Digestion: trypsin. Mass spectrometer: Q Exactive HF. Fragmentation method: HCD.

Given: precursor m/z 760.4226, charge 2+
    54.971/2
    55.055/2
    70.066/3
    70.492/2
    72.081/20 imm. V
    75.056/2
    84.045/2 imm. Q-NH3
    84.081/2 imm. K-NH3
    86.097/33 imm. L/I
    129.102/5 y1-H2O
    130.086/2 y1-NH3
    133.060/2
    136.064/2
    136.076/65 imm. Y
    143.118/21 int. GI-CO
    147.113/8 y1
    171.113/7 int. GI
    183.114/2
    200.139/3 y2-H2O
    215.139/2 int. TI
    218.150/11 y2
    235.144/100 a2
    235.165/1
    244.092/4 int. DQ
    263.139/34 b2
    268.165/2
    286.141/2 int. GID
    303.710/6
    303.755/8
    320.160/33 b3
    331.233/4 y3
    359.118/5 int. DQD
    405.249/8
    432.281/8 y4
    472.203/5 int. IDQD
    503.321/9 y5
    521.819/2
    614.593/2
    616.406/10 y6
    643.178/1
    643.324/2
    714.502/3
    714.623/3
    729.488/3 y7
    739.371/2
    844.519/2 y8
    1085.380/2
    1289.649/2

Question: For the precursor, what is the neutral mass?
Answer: 1518.831 Da [(m/z − 1.00728) × 2].

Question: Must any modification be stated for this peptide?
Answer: Modifications to report: none.

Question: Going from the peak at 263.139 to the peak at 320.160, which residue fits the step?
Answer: The spacing comes out at 57.021. That corresponds to glycine (G), residue mass 57.021.

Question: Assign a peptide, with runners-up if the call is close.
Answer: YVGIDQDILATIAK
Match probability: 0.99

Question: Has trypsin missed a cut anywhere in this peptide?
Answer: Zero.

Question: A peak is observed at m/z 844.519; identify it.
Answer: The annotation at m/z 844.519 is y8, which stands for the last 8 residues (DILATIAK), charge 1+.

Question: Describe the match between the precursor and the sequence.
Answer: That is an error of +0.8 ppm, since the calculated m/z is 760.4220.

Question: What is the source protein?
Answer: Glutamine-binding protein/glutamine transport system permease (FTRO_0060550, A0A3F3HFX7), residues 53 to 66.